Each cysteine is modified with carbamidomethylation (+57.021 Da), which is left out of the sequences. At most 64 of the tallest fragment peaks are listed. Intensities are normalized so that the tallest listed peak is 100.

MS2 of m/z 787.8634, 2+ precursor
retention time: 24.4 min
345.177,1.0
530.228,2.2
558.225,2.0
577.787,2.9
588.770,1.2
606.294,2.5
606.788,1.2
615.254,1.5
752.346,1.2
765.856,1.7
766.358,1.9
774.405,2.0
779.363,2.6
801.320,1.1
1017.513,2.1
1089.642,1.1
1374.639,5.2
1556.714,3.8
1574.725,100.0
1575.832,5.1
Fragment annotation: 774.41 = y(7), 1017.51 = y(9) +GW, 577.79 = y(10) 2+ +H, 606.29 = y(11) 2+ +G, 1374.64 = y(12) +Y, 752.35 = y(13) 2+ +E, 558.23 = b(5), 615.25 = b(6) +G, 801.32 = b(7) +W, 530.23 = a(5), 779.36 = precursor-NH3 2+, 1574.73 = precursor
Best hit: AEYGHGWGQLEATR
Confidence: firm
Other possibilities: none
Modified residues: none; Chemical formula: C69H99N21O22; Calculated monoisotopic mass: 1573.7274 Da; Matched intensity: 88%; Bond coverage: 7 of 13; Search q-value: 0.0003; Observed mass: 1573.712 Da; Specificity: one end was not made by the enzyme

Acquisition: The proteins had been digested by trypsin.